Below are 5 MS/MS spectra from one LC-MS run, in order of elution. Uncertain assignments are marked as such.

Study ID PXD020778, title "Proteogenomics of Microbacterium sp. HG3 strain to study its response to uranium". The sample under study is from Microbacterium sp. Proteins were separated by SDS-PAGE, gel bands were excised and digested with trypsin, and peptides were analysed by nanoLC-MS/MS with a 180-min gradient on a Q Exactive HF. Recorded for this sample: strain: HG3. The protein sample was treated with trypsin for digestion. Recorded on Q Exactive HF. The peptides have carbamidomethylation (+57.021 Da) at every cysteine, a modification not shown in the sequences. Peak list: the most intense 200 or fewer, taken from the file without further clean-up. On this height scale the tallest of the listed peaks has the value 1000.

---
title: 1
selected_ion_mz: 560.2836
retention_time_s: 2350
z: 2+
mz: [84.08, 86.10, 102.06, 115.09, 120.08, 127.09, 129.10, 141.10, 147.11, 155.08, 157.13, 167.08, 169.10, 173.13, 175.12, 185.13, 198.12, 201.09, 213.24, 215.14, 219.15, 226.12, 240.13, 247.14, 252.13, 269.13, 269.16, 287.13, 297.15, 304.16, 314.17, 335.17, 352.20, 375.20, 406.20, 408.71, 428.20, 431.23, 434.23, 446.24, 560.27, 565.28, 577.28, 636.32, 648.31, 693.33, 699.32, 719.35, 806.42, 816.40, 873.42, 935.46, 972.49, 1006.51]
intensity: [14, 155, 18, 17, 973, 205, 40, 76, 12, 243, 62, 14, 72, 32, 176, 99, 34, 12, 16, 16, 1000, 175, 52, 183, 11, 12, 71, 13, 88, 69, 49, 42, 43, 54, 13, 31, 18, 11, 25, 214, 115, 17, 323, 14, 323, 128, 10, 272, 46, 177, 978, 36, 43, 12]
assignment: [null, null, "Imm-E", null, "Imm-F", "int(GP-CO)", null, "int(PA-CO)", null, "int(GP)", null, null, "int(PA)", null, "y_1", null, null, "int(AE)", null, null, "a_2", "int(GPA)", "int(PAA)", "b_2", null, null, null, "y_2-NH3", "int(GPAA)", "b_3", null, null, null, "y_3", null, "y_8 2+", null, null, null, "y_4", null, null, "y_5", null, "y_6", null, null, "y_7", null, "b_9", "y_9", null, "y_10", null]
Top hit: FVGPAAMAAER (99%)
Precursor error: -1.4 ppm

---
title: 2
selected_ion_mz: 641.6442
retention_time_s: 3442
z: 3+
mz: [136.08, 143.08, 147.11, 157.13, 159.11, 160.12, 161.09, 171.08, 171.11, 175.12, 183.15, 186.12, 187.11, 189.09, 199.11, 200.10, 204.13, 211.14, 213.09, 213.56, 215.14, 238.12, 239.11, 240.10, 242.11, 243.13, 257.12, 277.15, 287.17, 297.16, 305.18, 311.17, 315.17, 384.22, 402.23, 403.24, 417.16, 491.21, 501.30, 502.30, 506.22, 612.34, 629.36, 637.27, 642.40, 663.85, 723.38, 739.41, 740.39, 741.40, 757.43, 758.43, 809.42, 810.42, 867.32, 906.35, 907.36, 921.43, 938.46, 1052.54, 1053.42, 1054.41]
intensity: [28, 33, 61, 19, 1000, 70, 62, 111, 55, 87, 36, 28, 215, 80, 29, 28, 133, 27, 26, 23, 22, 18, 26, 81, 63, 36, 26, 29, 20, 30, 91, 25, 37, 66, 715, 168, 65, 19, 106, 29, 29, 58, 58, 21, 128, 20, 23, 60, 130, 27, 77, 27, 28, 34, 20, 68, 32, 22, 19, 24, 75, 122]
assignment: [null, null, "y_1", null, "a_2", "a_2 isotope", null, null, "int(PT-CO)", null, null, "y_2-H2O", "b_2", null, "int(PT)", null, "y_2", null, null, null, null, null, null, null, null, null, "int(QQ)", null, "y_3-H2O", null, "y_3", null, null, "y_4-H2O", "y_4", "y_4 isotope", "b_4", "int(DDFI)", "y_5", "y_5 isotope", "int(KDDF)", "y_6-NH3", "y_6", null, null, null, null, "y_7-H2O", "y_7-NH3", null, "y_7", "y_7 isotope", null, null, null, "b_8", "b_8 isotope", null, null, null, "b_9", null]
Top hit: SVDDMKDDFIQQVPTGK (99%)
Precursor error: +0.8 ppm

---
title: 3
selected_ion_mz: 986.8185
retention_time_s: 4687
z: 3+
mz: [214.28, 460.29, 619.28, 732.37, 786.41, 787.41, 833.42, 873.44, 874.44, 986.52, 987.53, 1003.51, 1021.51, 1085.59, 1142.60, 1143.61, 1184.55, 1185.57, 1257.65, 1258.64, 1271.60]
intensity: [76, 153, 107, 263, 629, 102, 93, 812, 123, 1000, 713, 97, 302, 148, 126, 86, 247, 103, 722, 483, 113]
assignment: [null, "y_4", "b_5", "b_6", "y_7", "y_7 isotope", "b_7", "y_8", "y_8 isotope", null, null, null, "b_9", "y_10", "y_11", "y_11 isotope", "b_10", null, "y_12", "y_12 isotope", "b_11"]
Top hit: RM[Oxidation]DSLLTSTYSSETLDGVLSPNDTLAR (45%); RM[Oxidation]DSILTSTYSSETLDGVLSPNDTLAR (45%)

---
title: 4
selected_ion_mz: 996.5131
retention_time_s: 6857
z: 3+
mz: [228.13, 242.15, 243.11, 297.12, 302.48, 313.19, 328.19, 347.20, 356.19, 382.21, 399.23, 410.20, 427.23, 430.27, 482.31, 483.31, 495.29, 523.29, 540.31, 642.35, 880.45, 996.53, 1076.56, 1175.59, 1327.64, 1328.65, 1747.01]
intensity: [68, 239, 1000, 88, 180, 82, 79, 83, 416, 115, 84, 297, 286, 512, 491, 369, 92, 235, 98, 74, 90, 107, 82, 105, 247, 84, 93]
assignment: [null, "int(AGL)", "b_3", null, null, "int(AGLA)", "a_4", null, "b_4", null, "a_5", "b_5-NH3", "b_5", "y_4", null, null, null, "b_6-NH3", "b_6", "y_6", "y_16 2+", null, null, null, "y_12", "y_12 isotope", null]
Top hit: NAGLALVDTPYLGFLDGDDELRPDALAR (90%)
Precursor error: +4.6 ppm

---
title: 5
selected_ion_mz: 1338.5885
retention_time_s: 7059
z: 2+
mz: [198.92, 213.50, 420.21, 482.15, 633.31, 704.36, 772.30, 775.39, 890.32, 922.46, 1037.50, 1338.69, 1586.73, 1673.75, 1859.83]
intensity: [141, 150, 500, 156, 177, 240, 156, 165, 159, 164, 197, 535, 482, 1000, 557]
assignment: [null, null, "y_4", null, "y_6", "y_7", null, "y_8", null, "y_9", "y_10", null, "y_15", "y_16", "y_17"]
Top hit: ISGEEDWWSGTDLYDFAANVEGSK (90%)
Precursor error: -1.5 ppm